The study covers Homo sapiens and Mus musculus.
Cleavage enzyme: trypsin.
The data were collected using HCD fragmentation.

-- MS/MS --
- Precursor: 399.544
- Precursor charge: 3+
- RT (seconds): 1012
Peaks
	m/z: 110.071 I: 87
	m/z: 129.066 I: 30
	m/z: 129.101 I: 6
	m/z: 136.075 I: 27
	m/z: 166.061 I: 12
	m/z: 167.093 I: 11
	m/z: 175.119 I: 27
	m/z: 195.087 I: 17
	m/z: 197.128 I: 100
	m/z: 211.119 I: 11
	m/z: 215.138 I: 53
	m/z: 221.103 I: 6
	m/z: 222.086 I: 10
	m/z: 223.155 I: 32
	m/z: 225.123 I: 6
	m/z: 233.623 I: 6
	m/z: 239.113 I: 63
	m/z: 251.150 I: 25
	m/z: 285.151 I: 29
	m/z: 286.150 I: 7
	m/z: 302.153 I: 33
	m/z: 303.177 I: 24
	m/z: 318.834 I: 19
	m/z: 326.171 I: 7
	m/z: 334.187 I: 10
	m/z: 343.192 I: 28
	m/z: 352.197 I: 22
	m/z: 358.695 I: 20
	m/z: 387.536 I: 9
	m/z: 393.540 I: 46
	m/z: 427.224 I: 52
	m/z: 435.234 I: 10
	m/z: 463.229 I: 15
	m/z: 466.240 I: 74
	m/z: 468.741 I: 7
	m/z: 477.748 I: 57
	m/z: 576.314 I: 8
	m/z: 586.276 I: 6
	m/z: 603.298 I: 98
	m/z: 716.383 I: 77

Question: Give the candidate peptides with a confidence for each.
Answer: EITHIHYQR (99%)

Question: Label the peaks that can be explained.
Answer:
y1	175.119
y2	303.177
y3	466.240
y3^2	233.623
y4	603.298
y4^2	302.153
y5	716.383
y5^2	358.695
y6^2	427.224
y6^3	285.151
y7^2	477.748
y7^3	318.834
y2-NH3	286.150
y4-NH3	586.276
y7-H2O^2	468.741
b2-H2O	225.123
b3-H2O	326.171
b4-H2O	463.229
b5-H2O	576.314
a2	215.138
precursor-H2O^3	393.540
internal TH-CO	211.119
internal TH-H2O	221.103
internal HI-CO	223.155
internal TH	239.113
internal HI	251.150
internal ITH-H2O	334.187
internal ITH	352.197
imm(H)	110.071
imm(Y)	136.075